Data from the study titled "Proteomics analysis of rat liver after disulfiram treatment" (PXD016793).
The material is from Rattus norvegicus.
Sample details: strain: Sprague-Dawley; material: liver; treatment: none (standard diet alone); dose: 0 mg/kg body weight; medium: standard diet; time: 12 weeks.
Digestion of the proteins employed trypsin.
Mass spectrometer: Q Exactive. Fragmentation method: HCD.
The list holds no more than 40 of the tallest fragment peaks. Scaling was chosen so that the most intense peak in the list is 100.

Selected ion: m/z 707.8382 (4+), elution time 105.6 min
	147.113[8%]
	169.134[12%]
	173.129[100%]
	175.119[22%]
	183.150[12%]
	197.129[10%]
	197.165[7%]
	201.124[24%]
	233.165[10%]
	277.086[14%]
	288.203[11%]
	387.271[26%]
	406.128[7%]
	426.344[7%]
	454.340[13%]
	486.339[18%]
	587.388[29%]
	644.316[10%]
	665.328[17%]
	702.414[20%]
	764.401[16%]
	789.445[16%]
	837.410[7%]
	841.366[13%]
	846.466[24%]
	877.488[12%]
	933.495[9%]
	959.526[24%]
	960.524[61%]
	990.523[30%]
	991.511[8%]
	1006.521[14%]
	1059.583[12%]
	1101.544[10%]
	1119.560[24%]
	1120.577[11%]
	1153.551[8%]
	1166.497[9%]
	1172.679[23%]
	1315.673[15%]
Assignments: {"y1 +R": 175.119, "y2 +I": 288.203, "y3 +V": 387.271, "y4 +V": 486.339, "y5 +T": 587.388, "y6 +D": 702.414, "y7 +S": 789.445, "y8 +G": 846.466, "y9 +S": 933.495, "y10 +G": 990.523, "y11 +E": 1119.560, "y13 +PV": 1315.673, "b2 +SI": 201.124, "y11-H2O": 1101.544, "a2": 173.129, "PV-CO internal": 169.134, "PV internal": 197.129, "M[Oxidation]E internal": 277.086, "M[Oxidation]EE internal": 406.128}
First choice: SIM[Oxidation]EEC[Carbamidomethyl]GGVHIHFPVEGSGSDTVVIR, firm
Modified residues: oxidation on M3 and carbamidomethylation on C6; Chemical formula: C120H190N34O41S2; Precursor mass error: -1.1 ppm; Backbone bonds with an ion: 13 of 25; Measured neutral mass: 2827.324 Da; Order not shown by the fragments: S1-I2, M3-F13, P14-V15